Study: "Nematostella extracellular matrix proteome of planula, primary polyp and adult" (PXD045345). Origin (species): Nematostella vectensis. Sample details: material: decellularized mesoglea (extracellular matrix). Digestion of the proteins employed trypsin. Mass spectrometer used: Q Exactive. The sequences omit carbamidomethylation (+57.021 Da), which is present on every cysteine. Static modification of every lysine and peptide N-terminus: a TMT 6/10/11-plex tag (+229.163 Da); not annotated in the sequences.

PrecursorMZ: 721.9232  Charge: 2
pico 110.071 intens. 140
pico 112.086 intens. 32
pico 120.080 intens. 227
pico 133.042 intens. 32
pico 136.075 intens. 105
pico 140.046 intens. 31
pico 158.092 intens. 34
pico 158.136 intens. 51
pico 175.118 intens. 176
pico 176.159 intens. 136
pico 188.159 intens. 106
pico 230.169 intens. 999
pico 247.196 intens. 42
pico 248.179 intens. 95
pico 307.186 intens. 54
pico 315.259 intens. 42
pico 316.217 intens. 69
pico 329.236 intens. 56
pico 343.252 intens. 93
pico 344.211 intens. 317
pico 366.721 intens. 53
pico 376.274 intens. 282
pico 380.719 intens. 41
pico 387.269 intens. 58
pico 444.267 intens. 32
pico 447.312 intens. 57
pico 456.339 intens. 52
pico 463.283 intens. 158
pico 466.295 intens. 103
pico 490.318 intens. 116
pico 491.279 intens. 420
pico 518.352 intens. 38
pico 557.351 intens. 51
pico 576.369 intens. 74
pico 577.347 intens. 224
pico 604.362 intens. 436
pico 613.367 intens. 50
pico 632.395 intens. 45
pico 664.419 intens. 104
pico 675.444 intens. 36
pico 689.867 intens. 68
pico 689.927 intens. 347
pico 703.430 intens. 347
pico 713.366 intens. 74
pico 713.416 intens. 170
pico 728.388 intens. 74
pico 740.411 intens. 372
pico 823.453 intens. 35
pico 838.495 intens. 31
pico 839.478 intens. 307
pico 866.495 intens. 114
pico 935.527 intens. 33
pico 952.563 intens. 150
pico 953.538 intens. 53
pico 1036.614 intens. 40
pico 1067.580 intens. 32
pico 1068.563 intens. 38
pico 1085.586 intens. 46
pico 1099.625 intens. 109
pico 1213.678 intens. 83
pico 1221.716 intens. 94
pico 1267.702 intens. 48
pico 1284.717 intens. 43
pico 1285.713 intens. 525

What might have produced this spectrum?
* NFIVYSNK [0.99]

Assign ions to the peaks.
120.080 is F immonium; 136.075 is Y immonium; 230.169 is cleaved tag; 316.217 is a1; 344.211 is b1; 376.274 is y1; 463.283 is a2; 490.318 is y2; 491.279 is b2; 576.369 is a3; 577.347 is y3; 604.362 is b3; 703.430 is b4; 740.411 is y4; 838.495 is a5; 839.478 is y5; 866.495 is b5; 952.563 is y6; 1099.625 is y7

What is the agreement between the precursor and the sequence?
Error -1.1 ppm vs. calculated m/z 721.9240.

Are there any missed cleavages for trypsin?
Count: 0.